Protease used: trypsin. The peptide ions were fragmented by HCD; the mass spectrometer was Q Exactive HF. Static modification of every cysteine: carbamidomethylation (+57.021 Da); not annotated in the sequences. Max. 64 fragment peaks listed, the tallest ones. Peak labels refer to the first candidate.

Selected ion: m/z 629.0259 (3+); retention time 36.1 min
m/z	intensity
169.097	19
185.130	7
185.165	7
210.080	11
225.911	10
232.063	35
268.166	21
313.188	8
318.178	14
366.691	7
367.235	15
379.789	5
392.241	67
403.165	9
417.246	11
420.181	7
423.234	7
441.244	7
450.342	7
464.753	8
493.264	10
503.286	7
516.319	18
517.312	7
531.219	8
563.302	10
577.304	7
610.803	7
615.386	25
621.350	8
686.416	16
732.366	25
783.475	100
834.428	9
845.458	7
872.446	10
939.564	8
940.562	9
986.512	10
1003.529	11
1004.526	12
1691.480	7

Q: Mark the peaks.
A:
int PA: 169.097
b2: 185.130
int VPA: 268.166
b3: 313.188
y3: 318.178
int VPAV: 367.235
y8²⁺: 392.241
y4: 417.246
b4-H2O: 423.234
b4: 441.244
y5: 516.319
y6: 615.386
y7: 686.416
b6: 732.366
y8: 783.475
b7: 845.458
y10: 939.564
y10 iso1: 940.562
b9-NH3: 986.512
b9: 1003.529
b9 iso1: 1004.526

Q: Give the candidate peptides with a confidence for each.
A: LAQQYQLTGVPAVVVNGK [99%]

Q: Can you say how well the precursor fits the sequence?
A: The calculated m/z comes out at 629.0229, for an error of +4.8 ppm.

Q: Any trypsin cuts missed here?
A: It has none.